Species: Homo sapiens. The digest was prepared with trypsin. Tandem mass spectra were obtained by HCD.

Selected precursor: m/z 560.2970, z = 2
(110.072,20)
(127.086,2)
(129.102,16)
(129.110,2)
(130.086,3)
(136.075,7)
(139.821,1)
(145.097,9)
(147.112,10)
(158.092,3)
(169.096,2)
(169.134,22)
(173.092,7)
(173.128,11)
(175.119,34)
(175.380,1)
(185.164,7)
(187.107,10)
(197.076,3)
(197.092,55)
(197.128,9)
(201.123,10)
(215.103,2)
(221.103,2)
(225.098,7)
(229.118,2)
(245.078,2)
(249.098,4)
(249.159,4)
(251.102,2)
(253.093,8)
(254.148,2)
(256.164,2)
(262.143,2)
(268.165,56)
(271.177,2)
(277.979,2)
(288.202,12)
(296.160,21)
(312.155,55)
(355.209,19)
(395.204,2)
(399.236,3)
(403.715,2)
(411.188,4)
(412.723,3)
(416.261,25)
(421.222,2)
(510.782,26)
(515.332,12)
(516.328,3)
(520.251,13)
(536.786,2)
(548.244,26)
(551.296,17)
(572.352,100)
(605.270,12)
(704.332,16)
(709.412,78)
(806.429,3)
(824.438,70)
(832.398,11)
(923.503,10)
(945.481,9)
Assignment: [Acetyl]-GPVDHGVQIR - 99%
Elemental formula: C48H78N16O15; Error: -3.4 ppm; Matched intensity: 86%; Order taken from the database: none
Matched peaks:
y5 572.352
y6 709.412
y7 824.438
a3 268.165
b2 197.092
int. PVD 312.155
y1 175.119
b5 548.244
y9^2 510.782
y3 416.261
int. PV-28 169.134
b3 296.160
imm. H 110.072
y6^2 355.209
precursor-18^2 551.296
b7 704.332
a5 520.251
y2 288.202
y4 515.332
b6 605.270
b8 832.398
int. VD-28 187.107
y8 923.503
int. PV 197.128
b9 945.481
int. DH 253.093
int. DH-28 225.098
b4 411.188
y7^2 412.723
y1-17 158.092
y7-18 806.429
y3-17 399.236
y7-18^2 403.715
y2-17 271.177
a2 169.096
int. VD 215.103